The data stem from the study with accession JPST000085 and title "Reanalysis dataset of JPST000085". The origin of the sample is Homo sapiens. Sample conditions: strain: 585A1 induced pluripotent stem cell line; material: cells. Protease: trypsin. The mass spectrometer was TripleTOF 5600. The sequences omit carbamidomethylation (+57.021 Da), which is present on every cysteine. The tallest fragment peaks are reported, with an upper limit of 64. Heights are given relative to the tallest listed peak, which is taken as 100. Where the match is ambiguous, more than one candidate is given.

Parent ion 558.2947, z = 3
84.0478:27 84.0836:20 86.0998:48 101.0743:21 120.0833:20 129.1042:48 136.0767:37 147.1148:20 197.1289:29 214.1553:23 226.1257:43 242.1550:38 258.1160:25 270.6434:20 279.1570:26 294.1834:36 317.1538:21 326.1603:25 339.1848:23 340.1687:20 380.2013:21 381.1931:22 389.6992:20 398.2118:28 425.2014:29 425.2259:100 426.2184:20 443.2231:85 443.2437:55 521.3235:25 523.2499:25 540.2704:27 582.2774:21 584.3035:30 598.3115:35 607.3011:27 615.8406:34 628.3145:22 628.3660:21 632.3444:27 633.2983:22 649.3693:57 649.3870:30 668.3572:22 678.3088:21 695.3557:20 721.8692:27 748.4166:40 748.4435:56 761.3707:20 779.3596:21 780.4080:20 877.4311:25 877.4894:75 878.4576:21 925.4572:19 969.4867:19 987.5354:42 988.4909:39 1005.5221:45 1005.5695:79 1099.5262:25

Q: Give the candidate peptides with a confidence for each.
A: QLSNPQQEVQNIFK
Reliability: secure, 99%

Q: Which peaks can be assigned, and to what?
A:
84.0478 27 none
84.0836 20 none
86.0998 48 Imm-L/I
101.0743 21 none
120.0833 20 Imm-F
129.1042 48 y1-H2O
136.0767 37 none
147.1148 20 y1
197.1289 29 none
214.1553 23 a2
226.1257 43 none
242.1550 38 b2
258.1160 25 none
270.6434 20 none
279.1570 26 none
294.1834 36 y2
317.1538 21 none
326.1603 25 none
339.1848 23 none
340.1687 20 none
380.2013 21 none
381.1931 22 none
389.6992 20 none
398.2118 28 none
425.2014 29 none
425.2259 100 none
426.2184 20 none
443.2231 85 b4
443.2437 55 none
521.3235 25 none
523.2499 25 b5-NH3
540.2704 27 b5
582.2774 21 none
584.3035 30 none
598.3115 35 none
607.3011 27 none
615.8406 34 y10 2+
628.3145 22 none
628.3660 21 none
632.3444 27 y5-NH3
633.2983 22 none
649.3693 57 y5
649.3870 30 none
668.3572 22 none
678.3088 21 none
695.3557 20 none
721.8692 27 none
748.4166 40 none
748.4435 56 y6
761.3707 20 none
779.3596 21 b7-NH3
780.4080 20 none
877.4311 25 none
877.4894 75 y7
878.4576 21 none
925.4572 19 b8
969.4867 19 none
987.5354 42 y8-H2O
988.4909 39 y8-NH3
1005.5221 45 y8
1005.5695 79 none
1099.5262 25 none